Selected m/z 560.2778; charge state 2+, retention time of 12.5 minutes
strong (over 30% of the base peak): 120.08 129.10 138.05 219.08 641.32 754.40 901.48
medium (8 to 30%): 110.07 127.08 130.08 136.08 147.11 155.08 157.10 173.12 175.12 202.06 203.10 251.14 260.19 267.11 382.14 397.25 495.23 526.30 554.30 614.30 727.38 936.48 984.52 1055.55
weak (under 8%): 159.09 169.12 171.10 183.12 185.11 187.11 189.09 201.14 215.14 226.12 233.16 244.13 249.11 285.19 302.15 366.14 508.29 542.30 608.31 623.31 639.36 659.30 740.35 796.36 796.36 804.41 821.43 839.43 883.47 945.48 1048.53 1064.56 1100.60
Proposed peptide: AM[Oxidation]FIDEHLK
Confidence: confident
Other candidates: n/a
Modified residues: oxidation on M2
Calculated mass: 1118.5430 Da
Matched intensity: 40%
Backbone bonds with an ion: 8 of 8
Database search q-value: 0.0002
Measured neutral mass: 1118.541 Da
Specificity: one end was not made by the enzyme
Residues whose order the peaks leave open: none
Ions assigned:
imm(H): 110.07
imm(F): 120.08
y1+: 147.11
b2+: 219.08
y2+: 260.19
b3+: 366.14
y3+: 397.25
y4-H2O+: 508.29
y4+: 526.30
y5-H2O+: 623.31
y5+: 641.32
b6-CH4SO+: 659.30
y6+: 754.40
b7-CH4SO+: 796.36
y7-H2O+: 883.47
y7+: 901.48
y8+: 1048.53

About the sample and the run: The enzyme used for digestion was trypsin.